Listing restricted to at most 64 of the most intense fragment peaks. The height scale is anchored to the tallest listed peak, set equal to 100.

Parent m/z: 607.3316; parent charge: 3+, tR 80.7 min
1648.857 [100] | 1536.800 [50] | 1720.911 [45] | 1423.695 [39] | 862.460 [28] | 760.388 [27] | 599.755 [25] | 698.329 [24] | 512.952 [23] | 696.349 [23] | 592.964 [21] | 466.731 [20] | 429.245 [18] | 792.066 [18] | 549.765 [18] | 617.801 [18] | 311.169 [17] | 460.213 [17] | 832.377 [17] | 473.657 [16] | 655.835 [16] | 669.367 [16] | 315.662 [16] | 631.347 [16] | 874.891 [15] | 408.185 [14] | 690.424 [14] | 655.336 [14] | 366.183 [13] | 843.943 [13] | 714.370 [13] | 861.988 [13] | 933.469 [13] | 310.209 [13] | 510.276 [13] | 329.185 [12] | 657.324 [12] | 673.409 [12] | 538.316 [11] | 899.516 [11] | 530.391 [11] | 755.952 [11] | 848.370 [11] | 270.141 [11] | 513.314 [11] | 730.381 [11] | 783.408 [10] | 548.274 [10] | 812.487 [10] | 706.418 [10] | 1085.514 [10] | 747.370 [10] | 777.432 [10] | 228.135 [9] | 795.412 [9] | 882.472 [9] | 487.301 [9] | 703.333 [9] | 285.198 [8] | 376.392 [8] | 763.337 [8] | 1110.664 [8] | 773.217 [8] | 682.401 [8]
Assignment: VALLNTLYHVFC(+57.02)LEK, secure, 99%
Monoisotopic mass: 1818.9702 Da; Precursor error: +1.5 ppm; Bond coverage: 8 of 14; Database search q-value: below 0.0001
Annotation:
1648.857 [100] [?] | 1536.800 [50] [y(12)] | 1720.911 [45] [y(14)] | 1423.695 [39] [y(11)] | 862.460 [28] [?] | 760.388 [27] [y(12)-NH3^2] | 599.755 [25] [?] | 698.329 [24] [?] | 512.952 [23] [?] | 696.349 [23] [y(5)] | 592.964 [21] [?] | 466.731 [20] [y(7)^2] | 429.245 [18] [?] | 792.066 [18] [?] | 549.765 [18] [?] | 617.801 [18] [?] | 311.169 [17] [?] | 460.213 [17] [?] | 832.377 [17] [?] | 473.657 [16] [?] | 655.835 [16] [y(10)^2 M+1] | 669.367 [16] [?] | 315.662 [16] [?] | 631.347 [16] [?] | 874.891 [15] [?] | 408.185 [14] [?] | 690.424 [14] [?] | 655.336 [14] [y(10)^2] | 366.183 [13] [?] | 843.943 [13] [?] | 714.370 [13] [?] | 861.988 [13] [?] | 933.469 [13] [?] | 310.209 [13] [?] | 510.276 [13] [?] | 329.185 [12] [LNT internal] | 657.324 [12] [?] | 673.409 [12] [?] | 538.316 [11] [?] | 899.516 [11] [?] | 530.391 [11] [?] | 755.952 [11] [?] | 848.370 [11] [?] | 270.141 [11] [?] | 513.314 [11] [?] | 730.381 [11] [?] | 783.408 [10] [?] | 548.274 [10] [y(8)^2] | 812.487 [10] [?] | 706.418 [10] [?] | 1085.514 [10] [?] | 747.370 [10] [?] | 777.432 [10] [?] | 228.135 [9] [?] | 795.412 [9] [y(6)] | 882.472 [9] [?] | 487.301 [9] [?] | 703.333 [9] [?] | 285.198 [8] [?] | 376.392 [8] [?] | 763.337 [8] [?] | 1110.664 [8] [?] | 773.217 [8] [?] | 682.401 [8] [?]

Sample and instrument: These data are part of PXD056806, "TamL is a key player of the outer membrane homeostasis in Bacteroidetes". The sample originates from Flavobacterium johnsoniae. The sample: medium: CYE medium. Digestion protease: trypsin. These spectra were measured on timsTOF Pro.